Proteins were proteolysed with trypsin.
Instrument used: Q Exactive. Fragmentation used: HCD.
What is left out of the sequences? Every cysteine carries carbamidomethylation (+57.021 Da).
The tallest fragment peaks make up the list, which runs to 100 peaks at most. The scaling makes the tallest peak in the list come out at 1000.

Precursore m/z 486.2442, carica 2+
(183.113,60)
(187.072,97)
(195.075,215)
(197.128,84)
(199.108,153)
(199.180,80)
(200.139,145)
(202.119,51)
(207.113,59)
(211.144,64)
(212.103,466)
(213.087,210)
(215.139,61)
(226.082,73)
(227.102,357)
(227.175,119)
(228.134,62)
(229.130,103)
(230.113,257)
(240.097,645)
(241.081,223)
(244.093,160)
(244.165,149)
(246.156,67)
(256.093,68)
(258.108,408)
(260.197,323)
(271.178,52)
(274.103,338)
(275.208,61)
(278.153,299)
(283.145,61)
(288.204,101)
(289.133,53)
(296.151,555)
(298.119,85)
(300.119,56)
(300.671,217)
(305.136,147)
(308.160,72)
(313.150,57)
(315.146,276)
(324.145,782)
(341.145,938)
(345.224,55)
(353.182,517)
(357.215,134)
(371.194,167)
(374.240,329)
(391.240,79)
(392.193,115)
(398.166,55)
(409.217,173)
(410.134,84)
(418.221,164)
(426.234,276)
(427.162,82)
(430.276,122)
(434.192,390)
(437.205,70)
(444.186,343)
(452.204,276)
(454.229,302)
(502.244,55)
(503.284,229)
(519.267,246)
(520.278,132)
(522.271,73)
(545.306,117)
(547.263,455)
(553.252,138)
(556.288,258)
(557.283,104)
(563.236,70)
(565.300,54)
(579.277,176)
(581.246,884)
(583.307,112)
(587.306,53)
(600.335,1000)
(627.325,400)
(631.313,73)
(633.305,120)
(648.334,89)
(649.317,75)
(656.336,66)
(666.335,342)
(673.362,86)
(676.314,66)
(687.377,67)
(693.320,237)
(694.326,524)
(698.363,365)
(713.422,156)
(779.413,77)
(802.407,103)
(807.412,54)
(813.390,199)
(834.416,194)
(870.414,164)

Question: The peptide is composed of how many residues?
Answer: Number of residues: 7.

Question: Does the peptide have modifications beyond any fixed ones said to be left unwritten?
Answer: No.

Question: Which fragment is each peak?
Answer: [(278.153, "y2"), (296.151, "a2"), (324.145, "b2"), (391.240, "y3"), (434.192, "b3-18"), (444.186, "int. WQE"), (452.204, "b3"), (520.278, "y4"), (553.252, "a4"), (563.236, "b4-18"), (581.246, "b4"), (631.313, "y5-17"), (648.334, "y5"), (666.335, "a5"), (676.314, "b5-18"), (694.326, "b5"), (834.416, "y6")]

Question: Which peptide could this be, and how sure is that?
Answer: HWQEIMK (0.99)
Probably mixed in: QELPENLK, 2+, precursor 485.76. Ions: b2 258.108, y2 260.197, b3 371.194, y3 374.240, y4 503.284, y5 600.335, y6 713.422